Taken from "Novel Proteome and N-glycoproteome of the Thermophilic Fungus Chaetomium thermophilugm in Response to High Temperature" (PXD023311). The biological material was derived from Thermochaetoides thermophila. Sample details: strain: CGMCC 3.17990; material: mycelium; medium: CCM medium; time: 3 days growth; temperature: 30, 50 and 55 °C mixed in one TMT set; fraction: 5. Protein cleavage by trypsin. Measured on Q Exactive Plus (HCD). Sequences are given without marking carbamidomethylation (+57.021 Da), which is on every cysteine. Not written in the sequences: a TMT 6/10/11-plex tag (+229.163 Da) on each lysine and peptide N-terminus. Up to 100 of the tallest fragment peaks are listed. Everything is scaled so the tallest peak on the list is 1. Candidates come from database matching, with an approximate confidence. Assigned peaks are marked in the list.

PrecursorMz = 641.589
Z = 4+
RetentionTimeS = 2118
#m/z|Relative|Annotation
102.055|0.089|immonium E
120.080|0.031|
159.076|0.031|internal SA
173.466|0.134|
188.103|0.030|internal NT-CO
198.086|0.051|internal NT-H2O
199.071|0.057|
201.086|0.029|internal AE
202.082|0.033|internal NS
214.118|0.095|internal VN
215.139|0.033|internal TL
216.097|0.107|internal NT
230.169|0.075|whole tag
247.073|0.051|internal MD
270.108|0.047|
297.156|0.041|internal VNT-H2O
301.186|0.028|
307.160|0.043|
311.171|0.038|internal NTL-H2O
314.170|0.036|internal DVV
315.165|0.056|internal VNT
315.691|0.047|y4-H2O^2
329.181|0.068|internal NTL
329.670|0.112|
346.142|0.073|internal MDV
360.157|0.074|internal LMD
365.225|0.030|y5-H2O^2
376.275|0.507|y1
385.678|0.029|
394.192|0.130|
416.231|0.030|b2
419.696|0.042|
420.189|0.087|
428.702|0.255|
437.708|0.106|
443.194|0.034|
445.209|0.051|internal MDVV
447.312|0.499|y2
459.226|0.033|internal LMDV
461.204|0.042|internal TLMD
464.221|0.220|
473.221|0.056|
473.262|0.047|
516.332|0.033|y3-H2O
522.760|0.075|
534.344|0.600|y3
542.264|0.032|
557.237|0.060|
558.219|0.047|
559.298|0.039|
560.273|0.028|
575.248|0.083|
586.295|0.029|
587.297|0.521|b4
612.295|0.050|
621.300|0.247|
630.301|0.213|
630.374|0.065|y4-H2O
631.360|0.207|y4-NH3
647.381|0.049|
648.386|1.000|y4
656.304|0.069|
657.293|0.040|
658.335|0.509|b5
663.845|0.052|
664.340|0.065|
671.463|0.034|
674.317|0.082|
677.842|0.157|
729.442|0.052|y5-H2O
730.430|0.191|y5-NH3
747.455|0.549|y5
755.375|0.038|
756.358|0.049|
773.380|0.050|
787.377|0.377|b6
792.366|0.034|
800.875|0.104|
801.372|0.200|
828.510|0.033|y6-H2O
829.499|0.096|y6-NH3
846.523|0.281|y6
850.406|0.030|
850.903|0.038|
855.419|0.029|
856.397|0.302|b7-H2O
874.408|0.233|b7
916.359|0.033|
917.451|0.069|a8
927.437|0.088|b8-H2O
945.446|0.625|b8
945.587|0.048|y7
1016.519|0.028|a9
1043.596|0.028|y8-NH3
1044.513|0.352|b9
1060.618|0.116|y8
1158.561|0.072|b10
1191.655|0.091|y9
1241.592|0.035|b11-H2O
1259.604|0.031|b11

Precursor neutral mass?
(m/z − 1.00728) × 4 = 2562.327 Da.

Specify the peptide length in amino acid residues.
A total of 21 residues.

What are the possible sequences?
1) EGGNAESAVNTLMDVVVNSAK | confident, 99%